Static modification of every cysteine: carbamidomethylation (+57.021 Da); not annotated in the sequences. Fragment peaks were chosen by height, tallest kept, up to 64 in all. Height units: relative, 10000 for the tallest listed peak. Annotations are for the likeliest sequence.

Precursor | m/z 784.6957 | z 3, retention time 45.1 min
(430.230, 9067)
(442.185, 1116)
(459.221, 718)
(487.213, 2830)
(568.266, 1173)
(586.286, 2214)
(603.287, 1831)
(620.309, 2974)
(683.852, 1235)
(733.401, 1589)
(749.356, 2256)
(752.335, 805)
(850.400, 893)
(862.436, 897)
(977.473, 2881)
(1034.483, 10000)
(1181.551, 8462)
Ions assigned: 430.23: y4; 459.22: a5; 487.21: b5; 568.27: b6-H2O; 586.29: b6; 603.29: y5-NH3; 620.31: y5; 733.40: y6; 749.36: b7; 850.40: b8; 862.44: y7; 977.47: y8; 1034.48: y9; 1181.55: y10
Call: SGDQVVYTSSFFGDELW(kyn)PADK
Certainty: 0.90
Modifications: oxidation to kynurenine on W17; Calculated monoisotopic mass: 2351.0594 Da; Bond coverage: 11 of 20; Residues the ladder does not order: S1-V5, S9-F11, P18-K21

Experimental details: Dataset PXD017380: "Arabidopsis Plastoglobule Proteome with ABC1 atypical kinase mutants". Origin (species): Arabidopsis thaliana. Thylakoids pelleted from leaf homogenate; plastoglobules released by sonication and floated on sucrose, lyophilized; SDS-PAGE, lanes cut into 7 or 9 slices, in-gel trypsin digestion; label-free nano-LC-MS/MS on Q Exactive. Sample conditions: strain: Col-0; time: 2.5 weeks growth; medium: soil, 16 hour photoperiod. The digesting enzyme was trypsin. MS/MS acquired on Q Exactive.